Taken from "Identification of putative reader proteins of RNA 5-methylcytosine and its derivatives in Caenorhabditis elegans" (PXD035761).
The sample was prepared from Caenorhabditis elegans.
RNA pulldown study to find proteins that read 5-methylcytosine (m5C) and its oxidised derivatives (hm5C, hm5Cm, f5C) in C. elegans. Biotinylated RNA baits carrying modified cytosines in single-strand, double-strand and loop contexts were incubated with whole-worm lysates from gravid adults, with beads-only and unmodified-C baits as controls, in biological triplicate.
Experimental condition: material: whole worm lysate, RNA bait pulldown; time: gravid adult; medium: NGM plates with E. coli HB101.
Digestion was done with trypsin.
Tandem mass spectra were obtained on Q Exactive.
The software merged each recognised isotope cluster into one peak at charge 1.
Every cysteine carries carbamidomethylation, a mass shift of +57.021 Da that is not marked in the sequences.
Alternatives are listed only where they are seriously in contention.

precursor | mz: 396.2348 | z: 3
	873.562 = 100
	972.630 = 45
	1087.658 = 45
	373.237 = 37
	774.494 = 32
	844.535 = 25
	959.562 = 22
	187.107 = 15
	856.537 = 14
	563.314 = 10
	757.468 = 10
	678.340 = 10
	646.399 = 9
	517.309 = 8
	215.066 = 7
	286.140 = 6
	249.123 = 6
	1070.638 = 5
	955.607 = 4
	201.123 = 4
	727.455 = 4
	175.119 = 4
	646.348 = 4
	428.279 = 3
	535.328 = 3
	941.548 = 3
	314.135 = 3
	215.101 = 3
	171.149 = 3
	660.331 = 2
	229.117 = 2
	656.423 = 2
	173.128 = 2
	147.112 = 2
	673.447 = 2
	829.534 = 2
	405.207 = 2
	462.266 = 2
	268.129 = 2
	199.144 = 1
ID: [Acetyl]-GDVVTIRTRK
Certainty: 99%
PTMs: acetylation on the N-terminus | Elemental formula: C50H91N17O16 | Monoisotopic mass: 1185.6830 Da | Precursor error: -0.3 ppm | Explained intensity: 67% | Bonds covered: 6 of 9 | Protein match: Small ribosomal subunit protein eS24 (rps-24, Q1XFY9) | Protein positions: 2-11 | Observed mass: 1185.683 Da | Order taken from the database: I6-R9
Ion assignments:
147.112: y1
673.447: y5
774.494: y6
873.562: y7
972.630: y8
1087.658: y9
215.066: b2
314.135: b3
656.423: y5-NH3
757.468: y6-NH3
856.537: y7-NH3
428.279: y7-H2O++
955.607: y8-NH3
1070.638: y9-NH3
535.328: y9-H2O++
286.140: a3
171.149: int VV-CO
173.128: int VT-CO
187.107: int DV-CO
199.144: int VV
201.123: int VT
215.101: int DV